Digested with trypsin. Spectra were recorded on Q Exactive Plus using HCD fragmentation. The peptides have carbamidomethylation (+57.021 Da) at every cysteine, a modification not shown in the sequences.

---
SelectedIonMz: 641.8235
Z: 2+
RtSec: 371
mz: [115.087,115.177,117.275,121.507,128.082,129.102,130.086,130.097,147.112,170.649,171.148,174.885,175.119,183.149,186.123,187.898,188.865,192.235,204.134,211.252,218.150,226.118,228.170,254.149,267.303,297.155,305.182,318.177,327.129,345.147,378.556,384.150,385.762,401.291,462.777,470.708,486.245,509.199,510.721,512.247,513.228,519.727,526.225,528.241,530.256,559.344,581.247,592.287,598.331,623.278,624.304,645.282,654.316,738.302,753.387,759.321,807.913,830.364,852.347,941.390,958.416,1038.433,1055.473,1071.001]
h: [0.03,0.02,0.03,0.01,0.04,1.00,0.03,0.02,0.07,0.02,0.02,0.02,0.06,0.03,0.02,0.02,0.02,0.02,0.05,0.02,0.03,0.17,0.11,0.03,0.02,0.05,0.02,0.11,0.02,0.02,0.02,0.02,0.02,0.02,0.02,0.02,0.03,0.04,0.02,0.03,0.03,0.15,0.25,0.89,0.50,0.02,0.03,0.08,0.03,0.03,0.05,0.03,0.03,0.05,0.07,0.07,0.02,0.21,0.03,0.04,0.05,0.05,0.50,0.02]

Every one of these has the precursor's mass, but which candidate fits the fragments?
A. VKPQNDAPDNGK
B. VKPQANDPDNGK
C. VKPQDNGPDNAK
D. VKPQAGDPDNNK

The answer is B. Per candidate, the matched b and y ions number 11 for A, 13 for B, 8 for C and 8 for D.

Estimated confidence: 0.99
Peak assignments: {"y1-H2O+": 129.102, "y10++": 528.241, "y5+": 530.256, "y10+": 1055.473, "int(PQAND)": 526.225, "y8+": 830.364, "int(PQ)": 226.118, "y10-NH3++": 519.727, "b2+": 228.170, "y3+": 318.177, "y11++": 592.287, "y1+": 147.112, "b7+": 753.387, "y7+": 759.321, "int(PQA)": 297.155, "y2+": 204.134, "y9+": 958.416, "y9-NH3+": 941.390, "y6+": 645.282, "int(PQANDP)": 623.278, "y5-NH3+": 513.228, "y1-NH3+": 130.086, "y5-H2O+": 512.247, "y9-H2O++": 470.708, "int(PDNG)": 384.150, "y2-H2O+": 186.123, "int(NDP)": 327.129}